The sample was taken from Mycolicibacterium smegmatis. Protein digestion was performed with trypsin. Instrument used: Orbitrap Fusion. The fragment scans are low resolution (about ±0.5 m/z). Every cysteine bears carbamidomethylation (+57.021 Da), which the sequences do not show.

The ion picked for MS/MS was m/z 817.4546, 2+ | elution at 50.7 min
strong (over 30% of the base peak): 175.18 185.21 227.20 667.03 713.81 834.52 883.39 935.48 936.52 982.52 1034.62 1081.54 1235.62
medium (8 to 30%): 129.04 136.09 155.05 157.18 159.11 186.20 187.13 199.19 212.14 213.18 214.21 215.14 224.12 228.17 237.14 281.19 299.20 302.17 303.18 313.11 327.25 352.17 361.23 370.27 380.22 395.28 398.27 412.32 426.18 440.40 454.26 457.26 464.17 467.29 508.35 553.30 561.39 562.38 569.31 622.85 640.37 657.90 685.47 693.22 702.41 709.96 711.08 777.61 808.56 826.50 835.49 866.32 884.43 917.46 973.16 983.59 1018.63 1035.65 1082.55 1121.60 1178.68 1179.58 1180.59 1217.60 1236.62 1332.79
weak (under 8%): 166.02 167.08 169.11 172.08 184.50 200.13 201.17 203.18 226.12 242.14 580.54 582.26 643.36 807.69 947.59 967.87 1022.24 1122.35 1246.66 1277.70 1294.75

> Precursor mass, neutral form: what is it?
(m/z − 1.00728) × 2 = 1632.895 Da.

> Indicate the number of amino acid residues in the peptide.
15 residues long.

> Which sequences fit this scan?
ILLNVVVGGEAHEQR
Chance of being right: 0.99

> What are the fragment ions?
y_8 at 883.39 | y_9 at 982.52 | y_1 at 175.18 | y_10 at 1081.54 | b_2 at 227.20 | a_2 at 199.19 | y_10 iso1 at 1082.55 | b_4 at 454.26 | y_9 iso1 at 983.59 | y_8 iso1 at 884.43 | y_2 at 303.18 | y_7 at 826.50 | y_4 at 569.31 | y_5 at 640.37 | y_11 at 1180.59 | b_5 at 553.30 | y_1-18 at 157.18 | y_12 at 1294.75 | y_12-17 at 1277.70